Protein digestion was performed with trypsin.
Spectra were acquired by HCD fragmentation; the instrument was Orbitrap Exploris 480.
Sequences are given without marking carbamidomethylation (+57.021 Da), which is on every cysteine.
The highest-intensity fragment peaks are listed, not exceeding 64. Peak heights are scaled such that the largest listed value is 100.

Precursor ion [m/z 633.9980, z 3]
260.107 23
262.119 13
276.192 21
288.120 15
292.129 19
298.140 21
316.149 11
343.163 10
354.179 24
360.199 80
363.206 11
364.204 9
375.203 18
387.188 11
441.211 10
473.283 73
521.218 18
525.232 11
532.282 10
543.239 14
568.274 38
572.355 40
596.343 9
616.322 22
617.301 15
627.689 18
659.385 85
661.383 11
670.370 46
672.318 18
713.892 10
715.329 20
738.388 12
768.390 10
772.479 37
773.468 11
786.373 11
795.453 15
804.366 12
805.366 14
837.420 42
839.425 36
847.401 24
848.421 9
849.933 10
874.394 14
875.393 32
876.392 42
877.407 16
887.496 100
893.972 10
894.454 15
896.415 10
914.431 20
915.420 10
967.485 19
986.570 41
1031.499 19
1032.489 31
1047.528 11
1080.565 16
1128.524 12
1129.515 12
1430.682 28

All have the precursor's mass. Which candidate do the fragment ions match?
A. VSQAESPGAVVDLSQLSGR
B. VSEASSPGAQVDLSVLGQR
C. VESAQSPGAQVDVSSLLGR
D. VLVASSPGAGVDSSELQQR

Choice B, VSEASSPGAQVDLSVLGQR.

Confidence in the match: 99%
Peak annotations: 288.12 is internal-SEA; 298.14 is b3-H2O; 316.15 is b3; 343.16 is internal-QVD; 354.18 is internal-PGAQ; 360.20 is y3; 387.19 is b4; 473.28 is y4; 543.24 is b6-H2O; 568.27 is internal-PGAQVD; 572.36 is y5; 659.39 is y6; 670.37 is y13²⁺; 713.89 is y14²⁺; 715.33 is b8; 772.48 is y7; 786.37 is b9; 848.42 is y17-H2O²⁺; 887.50 is y8; 896.42 is b10-H2O; 914.43 is b10; 986.57 is y9; 1128.52 is b12